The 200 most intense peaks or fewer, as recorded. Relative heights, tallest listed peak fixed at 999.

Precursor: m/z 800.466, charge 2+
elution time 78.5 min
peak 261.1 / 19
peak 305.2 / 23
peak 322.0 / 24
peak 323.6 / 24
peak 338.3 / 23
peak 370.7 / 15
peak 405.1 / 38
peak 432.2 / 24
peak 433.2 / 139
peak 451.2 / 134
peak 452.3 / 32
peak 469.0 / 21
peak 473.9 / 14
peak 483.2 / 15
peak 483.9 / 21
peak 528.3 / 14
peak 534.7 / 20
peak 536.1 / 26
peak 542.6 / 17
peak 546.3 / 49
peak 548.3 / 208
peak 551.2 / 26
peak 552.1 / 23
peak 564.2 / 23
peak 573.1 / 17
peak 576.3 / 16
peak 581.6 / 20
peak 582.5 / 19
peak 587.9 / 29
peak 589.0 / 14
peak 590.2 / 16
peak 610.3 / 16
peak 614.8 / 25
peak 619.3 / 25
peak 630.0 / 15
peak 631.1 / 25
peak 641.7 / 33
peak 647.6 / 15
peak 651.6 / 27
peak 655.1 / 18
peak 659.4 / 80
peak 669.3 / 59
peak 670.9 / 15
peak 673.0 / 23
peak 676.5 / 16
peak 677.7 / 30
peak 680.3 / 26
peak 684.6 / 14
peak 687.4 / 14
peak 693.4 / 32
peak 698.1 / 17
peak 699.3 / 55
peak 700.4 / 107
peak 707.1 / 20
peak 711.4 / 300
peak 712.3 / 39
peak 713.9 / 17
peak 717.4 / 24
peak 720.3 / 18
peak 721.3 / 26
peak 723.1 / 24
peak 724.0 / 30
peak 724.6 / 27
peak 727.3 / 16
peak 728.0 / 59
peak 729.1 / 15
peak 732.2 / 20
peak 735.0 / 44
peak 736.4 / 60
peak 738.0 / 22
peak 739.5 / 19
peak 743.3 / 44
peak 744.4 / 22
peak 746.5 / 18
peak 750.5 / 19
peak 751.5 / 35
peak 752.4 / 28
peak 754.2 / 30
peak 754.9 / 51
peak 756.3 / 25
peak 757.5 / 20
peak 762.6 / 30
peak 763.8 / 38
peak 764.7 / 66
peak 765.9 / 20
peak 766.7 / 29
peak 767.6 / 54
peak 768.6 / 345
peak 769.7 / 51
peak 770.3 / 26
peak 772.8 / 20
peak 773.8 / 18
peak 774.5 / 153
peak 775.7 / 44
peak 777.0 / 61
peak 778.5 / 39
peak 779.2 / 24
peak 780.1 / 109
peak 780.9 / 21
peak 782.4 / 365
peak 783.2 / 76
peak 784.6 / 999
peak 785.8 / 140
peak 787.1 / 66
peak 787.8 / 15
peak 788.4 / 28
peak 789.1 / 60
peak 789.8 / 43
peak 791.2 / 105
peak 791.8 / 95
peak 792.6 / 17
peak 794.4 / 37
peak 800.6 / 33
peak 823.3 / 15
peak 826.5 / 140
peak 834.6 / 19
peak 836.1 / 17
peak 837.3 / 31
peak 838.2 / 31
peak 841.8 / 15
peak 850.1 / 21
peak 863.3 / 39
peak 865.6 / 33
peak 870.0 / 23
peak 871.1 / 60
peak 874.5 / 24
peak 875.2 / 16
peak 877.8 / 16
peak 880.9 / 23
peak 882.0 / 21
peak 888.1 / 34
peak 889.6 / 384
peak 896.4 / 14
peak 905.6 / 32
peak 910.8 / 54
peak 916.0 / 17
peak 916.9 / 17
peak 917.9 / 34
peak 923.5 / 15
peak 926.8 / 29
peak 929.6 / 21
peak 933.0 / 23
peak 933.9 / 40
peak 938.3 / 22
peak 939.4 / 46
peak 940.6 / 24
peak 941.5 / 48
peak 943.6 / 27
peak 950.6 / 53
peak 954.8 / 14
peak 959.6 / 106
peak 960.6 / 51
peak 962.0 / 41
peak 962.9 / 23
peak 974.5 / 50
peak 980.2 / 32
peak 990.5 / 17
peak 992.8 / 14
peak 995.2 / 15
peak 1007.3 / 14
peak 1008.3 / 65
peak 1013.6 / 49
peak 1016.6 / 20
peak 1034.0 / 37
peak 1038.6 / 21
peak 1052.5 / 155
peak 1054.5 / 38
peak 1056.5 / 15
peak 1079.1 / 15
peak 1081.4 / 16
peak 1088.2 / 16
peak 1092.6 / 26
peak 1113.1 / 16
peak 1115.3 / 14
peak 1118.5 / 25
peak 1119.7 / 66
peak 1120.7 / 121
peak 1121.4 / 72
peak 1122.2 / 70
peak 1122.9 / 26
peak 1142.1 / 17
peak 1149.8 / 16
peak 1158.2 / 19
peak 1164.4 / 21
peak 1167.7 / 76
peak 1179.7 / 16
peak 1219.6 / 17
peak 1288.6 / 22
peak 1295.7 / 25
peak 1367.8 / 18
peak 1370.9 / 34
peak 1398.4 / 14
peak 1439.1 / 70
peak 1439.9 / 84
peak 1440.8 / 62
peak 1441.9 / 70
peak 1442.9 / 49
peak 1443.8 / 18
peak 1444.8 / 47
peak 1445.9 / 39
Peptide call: [+304.2071]-QLLDDYPK[+304.2071] 99%
Share of listed intensity explained: 22%
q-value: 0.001
Precursor neutral mass: 1598.917 Da
Termini: one end was not made by the enzyme
Peaks accounted for: b1 (433.2); y1 (451.2); y1 iso1 (452.3); b2 (546.3); y2 (548.3); b3 (659.4); y3-H2O (693.4); y3 (711.4); y3 iso1 (712.3); b4 (774.5); precursor-H2O++ (791.2); y4 (826.5); b5 (889.6); y5 (941.5); b6 (1052.5); y6 (1054.5); y7 (1167.7)

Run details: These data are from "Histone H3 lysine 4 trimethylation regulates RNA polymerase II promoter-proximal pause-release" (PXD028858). The analysed material came from Mus musculus. Cell lysates immunoprecipitated with anti-RNAPII (8WG16) or IgG, on-bead trypsin/LysC digestion, TMTpro labelling, pooled, high-pH reversed-phase fractionation into 4 fractions plus unfractionated; nanoAcquity LC on Orbitrap Fusion Lumos. Sample details: strain: E14 embryonic stem cells, DPY30-mAID; material: cells; extract: immunoprecipitate; mixed conditions: vehicle (DMSO) 0 h and auxin 8 h; anti-RNA polymerase II and IgG control pull-downs. Enzymatic digestion was performed using trypsin. Peptides were fragmented with CID and the spectra were recorded on Orbitrap Fusion Lumos. The fragment scans are low resolution (about ±0.5 m/z).